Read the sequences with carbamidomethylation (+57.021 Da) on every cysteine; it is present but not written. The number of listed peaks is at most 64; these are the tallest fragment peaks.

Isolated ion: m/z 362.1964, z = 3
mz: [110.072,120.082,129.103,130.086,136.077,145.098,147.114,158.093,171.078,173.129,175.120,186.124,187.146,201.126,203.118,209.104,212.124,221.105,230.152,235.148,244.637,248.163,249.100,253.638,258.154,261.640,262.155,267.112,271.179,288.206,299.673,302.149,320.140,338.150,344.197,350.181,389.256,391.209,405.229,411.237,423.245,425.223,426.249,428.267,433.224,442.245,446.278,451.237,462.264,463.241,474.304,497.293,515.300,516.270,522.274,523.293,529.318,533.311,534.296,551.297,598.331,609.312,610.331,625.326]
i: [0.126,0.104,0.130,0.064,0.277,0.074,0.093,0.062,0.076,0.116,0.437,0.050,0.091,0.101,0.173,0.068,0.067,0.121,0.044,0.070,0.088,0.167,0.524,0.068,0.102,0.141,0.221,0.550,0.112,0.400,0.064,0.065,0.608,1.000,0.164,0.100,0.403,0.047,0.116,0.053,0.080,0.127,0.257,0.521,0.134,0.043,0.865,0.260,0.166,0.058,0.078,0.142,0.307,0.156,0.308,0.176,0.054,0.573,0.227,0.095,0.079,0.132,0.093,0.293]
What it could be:
- EHALTSGTIR, probability 99%
Modified residues: none | Formula: C45H77N15O16 | Calculated monoisotopic mass: 1083.5673 Da | Mass error: +0.1 ppm | Intensity explained: 57% | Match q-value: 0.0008 | Organism: Drosophila melanogaster | Measured neutral mass: 1083.567 Da | Stretches of unproven order: E1-H2
Fragment annotation: 110.072 [imm(H)] | 158.093 [y1-NH3] | 175.120 [y1] | 186.124 [y3-H2O++] | 209.104 [int HA] | 249.100 [b2-H2O] | 258.154 [y5-H2O++] | 267.112 [b2] | 271.179 [y2-NH3] | 288.206 [y2] | 320.140 [b3-H2O] | 338.150 [b3] | 389.256 [y3] | 428.267 [y4-H2O] | 433.224 [b4-H2O] | 446.278 [y4] | 451.237 [b4] | 515.300 [y5-H2O] | 533.311 [y5]

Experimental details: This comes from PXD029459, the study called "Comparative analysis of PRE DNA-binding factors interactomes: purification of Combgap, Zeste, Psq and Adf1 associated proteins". Organism(s): Drosophila melanogaster. Experimental condition: strain: S2 cells; material: nuclear extract; extract: immunoprecipitation eluate. Proteins were proteolysed with trypsin. Data acquired on Orbitrap Fusion Lumos.